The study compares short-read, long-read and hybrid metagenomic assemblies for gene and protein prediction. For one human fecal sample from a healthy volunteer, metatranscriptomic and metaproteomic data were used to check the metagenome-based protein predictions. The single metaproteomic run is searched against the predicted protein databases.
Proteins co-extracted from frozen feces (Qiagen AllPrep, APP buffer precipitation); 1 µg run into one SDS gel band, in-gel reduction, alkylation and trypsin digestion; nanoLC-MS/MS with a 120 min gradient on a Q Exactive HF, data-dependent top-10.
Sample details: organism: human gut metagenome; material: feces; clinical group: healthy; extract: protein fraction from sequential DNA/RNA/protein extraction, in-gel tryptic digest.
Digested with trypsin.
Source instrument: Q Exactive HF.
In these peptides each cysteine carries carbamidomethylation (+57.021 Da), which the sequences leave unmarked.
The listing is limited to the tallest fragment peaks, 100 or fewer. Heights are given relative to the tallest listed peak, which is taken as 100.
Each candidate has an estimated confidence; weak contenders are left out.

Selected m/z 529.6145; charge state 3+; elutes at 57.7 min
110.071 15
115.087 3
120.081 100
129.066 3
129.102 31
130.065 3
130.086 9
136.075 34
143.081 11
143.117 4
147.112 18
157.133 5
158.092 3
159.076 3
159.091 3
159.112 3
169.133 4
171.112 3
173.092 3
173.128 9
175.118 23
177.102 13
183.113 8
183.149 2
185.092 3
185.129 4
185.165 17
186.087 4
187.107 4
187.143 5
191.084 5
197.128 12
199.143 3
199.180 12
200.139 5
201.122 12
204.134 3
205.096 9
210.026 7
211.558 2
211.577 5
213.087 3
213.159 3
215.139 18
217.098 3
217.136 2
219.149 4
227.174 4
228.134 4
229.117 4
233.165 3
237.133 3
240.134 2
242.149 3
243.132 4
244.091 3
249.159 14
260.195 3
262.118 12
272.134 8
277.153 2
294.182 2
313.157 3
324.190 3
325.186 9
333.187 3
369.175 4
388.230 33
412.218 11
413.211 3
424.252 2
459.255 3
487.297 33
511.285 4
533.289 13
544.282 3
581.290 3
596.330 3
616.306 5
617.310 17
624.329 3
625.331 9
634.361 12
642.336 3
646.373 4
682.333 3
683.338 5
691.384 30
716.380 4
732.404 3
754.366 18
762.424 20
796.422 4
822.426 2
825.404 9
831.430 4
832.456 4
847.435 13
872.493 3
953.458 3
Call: SPVQVNEAAGFVVNR (very high, 99%)
Formula: C69H111N21O22
Calculated monoisotopic mass: 1585.8213 Da
Error: +0.3 ppm
Explained intensity: 39%
Cleavages seen: 11 of 14
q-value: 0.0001
Measured neutral mass: 1585.822 Da
Order not fixed by the main ion series: S1-P2, V3-Q4, V13-N14
Annotated peaks:
| m/z | ion |
|---|---|
| 120.081 | imm(F) |
| 158.092 | y1-NH3+ |
| 175.118 | y1+ |
| 185.092 | b2+ |
| 272.134 | y2-NH3+ |
| 325.186 | PVQ internal |
| 388.230 | y3+ |
| 412.218 | b4+ |
| 424.252 | PVQV internal |
| 487.297 | y4+ |
| 511.285 | b5+ |
| 625.331 | b6+ |
| 634.361 | y5+ |
| 691.384 | y6+ |
| 754.366 | b7+ |
| 762.424 | y7+ |
| 825.404 | b8+ |
| 953.458 | b10+ |